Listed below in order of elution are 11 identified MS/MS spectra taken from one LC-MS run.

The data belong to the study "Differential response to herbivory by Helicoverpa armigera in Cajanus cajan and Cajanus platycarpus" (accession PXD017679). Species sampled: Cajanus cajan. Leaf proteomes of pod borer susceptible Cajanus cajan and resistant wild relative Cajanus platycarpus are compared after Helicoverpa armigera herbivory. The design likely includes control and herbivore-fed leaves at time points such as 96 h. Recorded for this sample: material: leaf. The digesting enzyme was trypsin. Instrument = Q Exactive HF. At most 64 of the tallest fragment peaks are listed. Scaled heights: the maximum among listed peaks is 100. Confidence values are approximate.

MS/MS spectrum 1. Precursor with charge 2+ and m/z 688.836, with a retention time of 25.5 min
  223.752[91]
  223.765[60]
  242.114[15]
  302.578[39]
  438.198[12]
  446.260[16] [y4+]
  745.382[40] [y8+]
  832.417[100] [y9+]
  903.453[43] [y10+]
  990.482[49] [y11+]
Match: LDGTSASGGGQAVEK (highly likely, 90%)
Modified residues: none
Backbone bonds with an ion: 5 of 14
Protein: NAD(P)-binding domain-containing protein (KK1_012326, A0A151TGD5)
Residues whose order the peaks leave open: L1-T4, G8-Q11, A12-K15

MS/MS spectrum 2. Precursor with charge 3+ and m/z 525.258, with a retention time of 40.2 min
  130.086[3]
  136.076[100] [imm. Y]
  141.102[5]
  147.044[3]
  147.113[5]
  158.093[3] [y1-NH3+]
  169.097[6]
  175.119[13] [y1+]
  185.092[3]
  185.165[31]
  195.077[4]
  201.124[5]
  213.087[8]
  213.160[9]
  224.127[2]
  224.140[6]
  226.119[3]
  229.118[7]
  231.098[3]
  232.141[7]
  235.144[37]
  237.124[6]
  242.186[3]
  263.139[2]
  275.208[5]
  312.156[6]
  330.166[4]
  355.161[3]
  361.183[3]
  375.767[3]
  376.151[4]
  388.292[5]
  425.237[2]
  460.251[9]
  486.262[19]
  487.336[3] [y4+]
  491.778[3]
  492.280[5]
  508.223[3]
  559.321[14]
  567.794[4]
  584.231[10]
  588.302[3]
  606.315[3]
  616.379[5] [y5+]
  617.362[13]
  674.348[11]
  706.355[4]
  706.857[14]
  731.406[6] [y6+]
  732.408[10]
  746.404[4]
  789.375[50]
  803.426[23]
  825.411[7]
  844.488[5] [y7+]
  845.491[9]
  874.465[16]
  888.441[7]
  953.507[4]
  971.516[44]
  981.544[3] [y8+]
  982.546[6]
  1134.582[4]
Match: YGDEQHLDEALKR (almost certain, 99%)
Modified residues: none
Backbone bonds with an ion: 6 of 12
Protein: Thylakoid membrane protein slr0575 family (KK1_029773, A0A151S154)
Residues whose order the peaks leave open: Y1-Q5, A10-K12

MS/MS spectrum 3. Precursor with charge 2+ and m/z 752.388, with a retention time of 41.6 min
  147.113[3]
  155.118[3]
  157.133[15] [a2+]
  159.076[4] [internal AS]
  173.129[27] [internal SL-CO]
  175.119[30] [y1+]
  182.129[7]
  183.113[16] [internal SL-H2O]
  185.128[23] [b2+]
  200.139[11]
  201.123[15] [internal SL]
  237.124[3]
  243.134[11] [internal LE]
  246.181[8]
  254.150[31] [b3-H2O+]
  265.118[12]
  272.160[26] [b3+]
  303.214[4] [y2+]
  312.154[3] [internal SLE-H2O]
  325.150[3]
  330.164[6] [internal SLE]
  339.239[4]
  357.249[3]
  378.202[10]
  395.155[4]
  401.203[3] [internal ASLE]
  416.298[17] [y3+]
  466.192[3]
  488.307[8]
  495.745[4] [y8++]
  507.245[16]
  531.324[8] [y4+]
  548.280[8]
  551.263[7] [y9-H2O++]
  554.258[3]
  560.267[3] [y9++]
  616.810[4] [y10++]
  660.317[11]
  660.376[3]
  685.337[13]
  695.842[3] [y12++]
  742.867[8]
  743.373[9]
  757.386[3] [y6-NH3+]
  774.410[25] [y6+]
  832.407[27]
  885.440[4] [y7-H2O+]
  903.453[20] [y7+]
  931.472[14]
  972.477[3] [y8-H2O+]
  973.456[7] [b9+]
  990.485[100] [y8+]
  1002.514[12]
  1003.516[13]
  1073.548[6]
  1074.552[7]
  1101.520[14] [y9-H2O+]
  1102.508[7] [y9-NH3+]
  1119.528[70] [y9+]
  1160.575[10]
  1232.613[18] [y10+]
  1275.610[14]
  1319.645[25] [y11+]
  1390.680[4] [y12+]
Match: LASLESENEDLKR (almost certain, 99%)
Modified residues: none
Backbone bonds with an ion: 11 of 12
Protein: Laminin-like protein epi-1 (KK1_021686, A0A151TM15)
Residues whose order the peaks leave open: N8-E9

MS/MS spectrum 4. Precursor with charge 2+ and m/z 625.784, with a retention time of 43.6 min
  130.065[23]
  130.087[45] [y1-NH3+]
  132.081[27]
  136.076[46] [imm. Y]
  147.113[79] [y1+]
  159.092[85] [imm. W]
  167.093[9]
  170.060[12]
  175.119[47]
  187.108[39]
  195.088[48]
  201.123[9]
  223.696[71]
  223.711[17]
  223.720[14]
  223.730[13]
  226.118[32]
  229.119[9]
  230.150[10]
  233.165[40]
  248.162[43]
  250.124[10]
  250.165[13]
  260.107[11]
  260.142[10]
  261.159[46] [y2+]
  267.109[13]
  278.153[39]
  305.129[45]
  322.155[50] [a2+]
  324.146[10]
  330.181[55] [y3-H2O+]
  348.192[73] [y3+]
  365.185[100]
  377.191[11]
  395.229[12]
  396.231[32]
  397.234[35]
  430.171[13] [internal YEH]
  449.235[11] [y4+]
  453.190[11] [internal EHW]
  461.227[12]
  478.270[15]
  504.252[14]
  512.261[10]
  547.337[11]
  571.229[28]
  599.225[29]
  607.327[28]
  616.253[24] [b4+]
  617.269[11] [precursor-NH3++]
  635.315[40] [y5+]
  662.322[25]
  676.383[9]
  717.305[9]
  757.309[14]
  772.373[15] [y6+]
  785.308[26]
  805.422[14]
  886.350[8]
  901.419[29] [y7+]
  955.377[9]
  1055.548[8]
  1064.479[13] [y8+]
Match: WYEHWTSNK (almost certain, 99%)
Modified residues: none
Backbone bonds with an ion: 8 of 8
Protein: Rieske domain-containing protein (KK1_022243, A0A151TNL8)
Residues whose order the peaks leave open: none

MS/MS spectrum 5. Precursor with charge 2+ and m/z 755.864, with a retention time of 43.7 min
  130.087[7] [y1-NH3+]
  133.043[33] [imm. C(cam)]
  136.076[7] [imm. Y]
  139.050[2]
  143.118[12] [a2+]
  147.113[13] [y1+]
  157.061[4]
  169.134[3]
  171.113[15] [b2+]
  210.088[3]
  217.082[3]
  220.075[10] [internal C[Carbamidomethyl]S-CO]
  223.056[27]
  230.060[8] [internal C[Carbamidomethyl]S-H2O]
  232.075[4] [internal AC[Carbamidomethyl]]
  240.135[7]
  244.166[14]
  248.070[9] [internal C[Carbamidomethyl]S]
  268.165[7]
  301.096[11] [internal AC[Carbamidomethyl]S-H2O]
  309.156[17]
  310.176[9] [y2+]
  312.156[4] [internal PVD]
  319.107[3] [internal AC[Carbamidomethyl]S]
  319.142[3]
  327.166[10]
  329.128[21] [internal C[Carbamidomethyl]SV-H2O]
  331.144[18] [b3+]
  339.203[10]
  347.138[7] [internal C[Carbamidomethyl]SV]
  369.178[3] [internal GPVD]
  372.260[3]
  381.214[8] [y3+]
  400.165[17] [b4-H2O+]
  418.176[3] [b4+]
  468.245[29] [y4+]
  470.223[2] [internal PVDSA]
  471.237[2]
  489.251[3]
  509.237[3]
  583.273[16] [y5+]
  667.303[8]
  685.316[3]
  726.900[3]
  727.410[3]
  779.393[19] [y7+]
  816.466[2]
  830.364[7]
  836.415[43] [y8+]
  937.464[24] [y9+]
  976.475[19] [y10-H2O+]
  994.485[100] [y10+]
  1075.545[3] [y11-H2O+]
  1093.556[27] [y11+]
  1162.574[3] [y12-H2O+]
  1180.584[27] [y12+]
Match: VAC[Carbamidomethyl]SVGTGPVDSAYK (almost certain, 99%)
Modified residues: carbamidomethylation on C3
Backbone bonds with an ion: 12 of 14
Protein: 2-isopropylmalate synthase (KK1_008131, A0A151U7Z0)
Residues whose order the peaks leave open: V1-A2, P9-V10

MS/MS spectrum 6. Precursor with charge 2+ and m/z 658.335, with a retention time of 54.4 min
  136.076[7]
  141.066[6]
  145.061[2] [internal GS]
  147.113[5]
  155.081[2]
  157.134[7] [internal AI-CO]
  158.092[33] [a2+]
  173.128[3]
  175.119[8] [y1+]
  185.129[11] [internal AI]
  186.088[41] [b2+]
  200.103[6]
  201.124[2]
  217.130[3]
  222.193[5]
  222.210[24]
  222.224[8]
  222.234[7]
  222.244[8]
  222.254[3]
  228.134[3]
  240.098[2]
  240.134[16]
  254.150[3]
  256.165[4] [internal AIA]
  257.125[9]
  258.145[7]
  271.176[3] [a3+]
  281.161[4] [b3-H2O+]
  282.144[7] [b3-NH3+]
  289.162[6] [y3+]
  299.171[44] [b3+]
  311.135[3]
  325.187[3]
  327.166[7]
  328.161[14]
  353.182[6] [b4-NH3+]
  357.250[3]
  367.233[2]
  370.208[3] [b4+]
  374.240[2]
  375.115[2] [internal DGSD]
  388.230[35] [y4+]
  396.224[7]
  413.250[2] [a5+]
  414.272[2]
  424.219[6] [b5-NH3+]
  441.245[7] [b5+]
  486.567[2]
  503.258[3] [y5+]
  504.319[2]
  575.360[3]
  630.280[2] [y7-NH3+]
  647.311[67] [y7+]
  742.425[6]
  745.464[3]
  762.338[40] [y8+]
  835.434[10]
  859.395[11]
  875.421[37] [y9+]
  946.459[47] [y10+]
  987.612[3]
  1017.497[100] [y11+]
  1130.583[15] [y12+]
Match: NAIAALDGSDVGGR (almost certain, 99%)
Modified residues: none
Backbone bonds with an ion: 10 of 13
Protein: RRM domain-containing protein (KK1_011284, A0A151TY51)
Residues whose order the peaks leave open: N1-A2, G8-S9

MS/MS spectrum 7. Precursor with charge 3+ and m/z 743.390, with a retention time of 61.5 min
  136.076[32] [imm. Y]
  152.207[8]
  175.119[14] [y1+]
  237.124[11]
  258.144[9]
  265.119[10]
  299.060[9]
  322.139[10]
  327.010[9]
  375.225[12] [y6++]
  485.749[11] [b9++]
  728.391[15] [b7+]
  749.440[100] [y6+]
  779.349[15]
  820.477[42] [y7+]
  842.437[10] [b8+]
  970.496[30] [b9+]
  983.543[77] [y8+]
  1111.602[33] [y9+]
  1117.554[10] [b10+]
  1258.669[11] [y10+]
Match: KAAEQSLNQFQYAPQHLVR (highly likely, 90%)
Modified residues: none
Backbone bonds with an ion: 8 of 18
Protein: Importin-7 isogeny (KK1_019460, A0A151TCS0)
Residues whose order the peaks leave open: K1-L7, P14-V18

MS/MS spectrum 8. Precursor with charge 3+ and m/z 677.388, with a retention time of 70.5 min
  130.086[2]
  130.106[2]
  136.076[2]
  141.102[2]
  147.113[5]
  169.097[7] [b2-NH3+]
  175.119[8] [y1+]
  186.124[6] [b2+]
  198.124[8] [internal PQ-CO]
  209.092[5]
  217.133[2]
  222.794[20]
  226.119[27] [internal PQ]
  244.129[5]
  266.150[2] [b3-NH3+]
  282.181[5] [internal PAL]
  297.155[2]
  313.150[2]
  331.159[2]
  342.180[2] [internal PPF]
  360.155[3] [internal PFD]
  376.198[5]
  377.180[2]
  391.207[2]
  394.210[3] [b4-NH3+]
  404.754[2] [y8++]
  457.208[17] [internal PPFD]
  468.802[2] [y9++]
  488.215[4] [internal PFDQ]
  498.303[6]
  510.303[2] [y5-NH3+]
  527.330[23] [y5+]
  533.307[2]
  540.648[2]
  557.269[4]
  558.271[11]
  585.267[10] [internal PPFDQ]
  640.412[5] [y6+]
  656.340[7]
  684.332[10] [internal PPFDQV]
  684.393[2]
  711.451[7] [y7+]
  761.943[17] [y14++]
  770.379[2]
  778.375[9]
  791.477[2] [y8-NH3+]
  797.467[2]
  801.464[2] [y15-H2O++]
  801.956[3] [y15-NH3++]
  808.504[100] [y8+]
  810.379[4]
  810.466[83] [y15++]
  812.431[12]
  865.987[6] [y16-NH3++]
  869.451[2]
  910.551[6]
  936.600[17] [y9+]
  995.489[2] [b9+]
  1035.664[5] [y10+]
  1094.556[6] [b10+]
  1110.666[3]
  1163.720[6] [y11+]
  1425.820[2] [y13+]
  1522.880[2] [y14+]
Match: GKPQPPFDQVKPALPALAR (almost certain, 99%)
Modified residues: none
Backbone bonds with an ion: 12 of 18
Protein: Importin subunit alpha (KK1_007046, A0A151U517)
Residues whose order the peaks leave open: G1-K2, P3-Q4, F7-D8, P15-A18

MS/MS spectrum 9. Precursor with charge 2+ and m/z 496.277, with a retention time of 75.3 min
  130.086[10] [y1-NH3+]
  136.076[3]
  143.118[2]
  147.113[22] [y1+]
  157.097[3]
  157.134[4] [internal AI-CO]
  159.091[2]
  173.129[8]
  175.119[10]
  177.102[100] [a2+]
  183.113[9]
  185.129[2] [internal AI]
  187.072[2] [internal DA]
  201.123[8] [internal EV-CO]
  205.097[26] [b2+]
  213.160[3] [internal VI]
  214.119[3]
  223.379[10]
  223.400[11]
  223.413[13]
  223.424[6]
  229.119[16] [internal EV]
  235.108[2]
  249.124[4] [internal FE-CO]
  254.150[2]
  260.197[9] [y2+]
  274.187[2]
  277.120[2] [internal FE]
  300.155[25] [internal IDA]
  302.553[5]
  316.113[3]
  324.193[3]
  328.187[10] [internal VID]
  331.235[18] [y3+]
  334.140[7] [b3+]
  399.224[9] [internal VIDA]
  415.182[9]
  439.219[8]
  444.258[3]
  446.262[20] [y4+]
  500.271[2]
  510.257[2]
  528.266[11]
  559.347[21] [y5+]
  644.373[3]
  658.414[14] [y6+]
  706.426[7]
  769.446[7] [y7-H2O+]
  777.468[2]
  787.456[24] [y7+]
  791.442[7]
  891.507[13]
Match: GFEVIDAIK (almost certain, 99%)
Modified residues: none
Backbone bonds with an ion: 7 of 8
Protein: Peroxidase (KK1_005568, A0A151U0W1)
Residues whose order the peaks leave open: G1-F2

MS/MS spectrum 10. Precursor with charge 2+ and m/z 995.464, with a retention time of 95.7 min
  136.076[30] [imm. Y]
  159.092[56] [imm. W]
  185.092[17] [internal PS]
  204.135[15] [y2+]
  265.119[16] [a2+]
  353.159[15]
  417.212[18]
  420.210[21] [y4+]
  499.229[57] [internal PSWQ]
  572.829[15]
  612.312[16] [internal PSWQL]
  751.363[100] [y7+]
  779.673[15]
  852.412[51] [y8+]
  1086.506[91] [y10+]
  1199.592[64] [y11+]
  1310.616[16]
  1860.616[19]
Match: YEPSWQLSFTPSFTDGK (highly likely, 90%)
Modified residues: none
Backbone bonds with an ion: 6 of 16
Protein: phosphoribosylformylglycinamidine synthase (KK1_045178, A0A151QUH5)
Residues whose order the peaks leave open: Y1-Q6, S8-F9, P11-F13, T14-D15, G16-K17

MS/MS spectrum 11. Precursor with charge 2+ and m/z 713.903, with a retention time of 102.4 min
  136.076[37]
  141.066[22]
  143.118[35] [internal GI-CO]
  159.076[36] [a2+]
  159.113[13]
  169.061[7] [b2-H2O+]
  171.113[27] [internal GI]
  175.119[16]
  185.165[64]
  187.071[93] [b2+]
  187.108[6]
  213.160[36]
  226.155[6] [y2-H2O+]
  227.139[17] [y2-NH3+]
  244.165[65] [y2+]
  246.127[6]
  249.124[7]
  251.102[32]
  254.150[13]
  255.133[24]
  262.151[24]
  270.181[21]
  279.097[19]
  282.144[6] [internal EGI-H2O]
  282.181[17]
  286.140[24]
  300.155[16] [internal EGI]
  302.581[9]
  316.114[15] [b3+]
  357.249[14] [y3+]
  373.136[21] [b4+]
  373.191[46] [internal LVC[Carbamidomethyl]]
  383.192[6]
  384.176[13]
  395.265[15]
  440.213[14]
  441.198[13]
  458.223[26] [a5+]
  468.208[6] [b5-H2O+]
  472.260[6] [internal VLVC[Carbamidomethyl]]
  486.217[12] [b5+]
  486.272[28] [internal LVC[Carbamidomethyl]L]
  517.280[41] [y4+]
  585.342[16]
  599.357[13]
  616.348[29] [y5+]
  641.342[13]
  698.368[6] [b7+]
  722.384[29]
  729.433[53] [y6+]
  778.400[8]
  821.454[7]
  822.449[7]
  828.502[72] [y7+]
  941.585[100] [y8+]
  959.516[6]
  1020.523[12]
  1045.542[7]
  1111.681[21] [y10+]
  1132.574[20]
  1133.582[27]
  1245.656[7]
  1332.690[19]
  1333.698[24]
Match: GEEGILVLVC[Carbamidomethyl]LPK (almost certain, 99%)
Modified residues: carbamidomethylation on C10
Backbone bonds with an ion: 10 of 12
Protein: Taxadien-5-alpha-ol O-acetyltransferase (KK1_007108, A0A151U534)
Residues whose order the peaks leave open: G1-E2, P12-K13
Further peaks fit a co-eluting peptide: LVGIDYLSVAAYDHSISSHVAFLESR (4+), giving 175.119 y1+, 213.160 b2+, 262.151 y2+, 270.181 b3+, 722.384 y6+, 821.454 y7+, 1045.542 y9+, 1132.574 y10+, 1245.656 y11+, 1332.690 y12+